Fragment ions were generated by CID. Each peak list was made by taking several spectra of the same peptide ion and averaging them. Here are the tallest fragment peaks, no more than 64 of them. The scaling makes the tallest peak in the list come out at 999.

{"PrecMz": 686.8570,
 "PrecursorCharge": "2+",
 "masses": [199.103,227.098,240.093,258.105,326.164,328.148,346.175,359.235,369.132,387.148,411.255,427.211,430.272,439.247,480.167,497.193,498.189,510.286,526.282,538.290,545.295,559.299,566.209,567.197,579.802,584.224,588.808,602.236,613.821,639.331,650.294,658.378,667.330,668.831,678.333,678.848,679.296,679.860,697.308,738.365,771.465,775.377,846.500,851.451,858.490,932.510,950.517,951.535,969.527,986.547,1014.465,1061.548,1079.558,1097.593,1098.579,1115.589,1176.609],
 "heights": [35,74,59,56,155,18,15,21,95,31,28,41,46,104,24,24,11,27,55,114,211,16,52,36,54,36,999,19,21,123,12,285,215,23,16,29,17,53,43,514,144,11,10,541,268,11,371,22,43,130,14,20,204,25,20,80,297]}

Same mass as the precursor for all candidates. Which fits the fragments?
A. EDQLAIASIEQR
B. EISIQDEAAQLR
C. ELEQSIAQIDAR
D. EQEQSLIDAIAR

D, peptide EQEQSLIDAIAR. b and y ions that find a matching peak: 1 for A, 0 for B, 0 for C and 12 for D.

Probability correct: 99%
Fragment ions:
mz,ion
658.378,y6
858.490,y8
545.295,y5
771.465,y7
986.547,y9
369.132,b3-H2O
1115.589,y10
240.093,b2-H2O
258.105,b2
430.272,y4
697.308,b6-H2O
969.527,y9-NH3
584.224,b5-H2O
387.148,b3
1097.593,y10-H2O
497.193,b4-H2O
359.235,y3
613.821,y11-NH3²⁺
1098.579,y10-NH3
602.236,b5
678.333,parent-NH3²⁺
1014.465,b9
498.189,b4-H2O M+1